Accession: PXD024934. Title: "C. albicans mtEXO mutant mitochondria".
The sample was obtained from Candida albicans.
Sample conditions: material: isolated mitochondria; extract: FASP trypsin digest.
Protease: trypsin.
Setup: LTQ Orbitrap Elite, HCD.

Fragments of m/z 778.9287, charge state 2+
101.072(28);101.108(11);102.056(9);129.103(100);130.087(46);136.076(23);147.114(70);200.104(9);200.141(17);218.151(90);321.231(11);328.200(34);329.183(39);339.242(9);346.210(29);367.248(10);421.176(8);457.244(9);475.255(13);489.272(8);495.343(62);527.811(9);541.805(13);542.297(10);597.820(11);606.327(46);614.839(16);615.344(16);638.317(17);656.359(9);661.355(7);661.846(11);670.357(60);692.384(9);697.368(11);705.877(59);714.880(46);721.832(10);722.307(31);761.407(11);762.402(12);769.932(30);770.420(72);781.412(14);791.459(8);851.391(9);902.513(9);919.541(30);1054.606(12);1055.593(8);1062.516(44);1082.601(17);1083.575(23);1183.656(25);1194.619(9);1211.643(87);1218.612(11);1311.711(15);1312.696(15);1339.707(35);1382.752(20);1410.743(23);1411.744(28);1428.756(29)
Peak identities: y1 (147.114), y2 (218.151), y3 (346.210), y4 (475.255), y5 (638.317), y9 (1062.516), y10 (1218.612), y12 (1428.756), y12 2+ (714.880), b3 (339.242), b4 (495.343), b8 (919.541), b9 (1082.601), b9 2+ (541.805), b10 (1211.643), b10 2+ (606.327), b11 (1339.707), b11 2+ (670.357), b12 (1410.743), b12 2+ (705.877), y1-H2O (129.103), y1-NH3 (130.087), y2-H2O (200.141), y3-H2O (328.200), y3-NH3 (329.183), y4-H2O (457.244), b3-H2O (321.231), b8-NH3 (902.513), b10-NH3 (1194.619), b10-NH3 2+ (597.820), b11-H2O 2+ (661.355), b11-NH3 2+ (661.846), b12-NH3 2+ (697.368), a1 (101.108), a9 (1054.606), a10 (1183.656), a11 (1311.711), a12 (1382.752), p-NH3 2+ (770.420), QA internal (200.104), PIR internal (367.248), YEQ internal (421.176), immonium Q (101.072), immonium E (102.056), immonium Y (136.076), b12 isotope (1411.744)
Rank 1: KPIRPPTEYEQAK, probability 0.99
Chemical formula: C70H113N19O21 | Theoretical neutral mass: 1555.8358 Da | Mass error: +4.5 ppm | Backbone bonds with an ion: 8 of 12 | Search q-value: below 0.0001 | Order taken from the database: P2-I3, P5-E8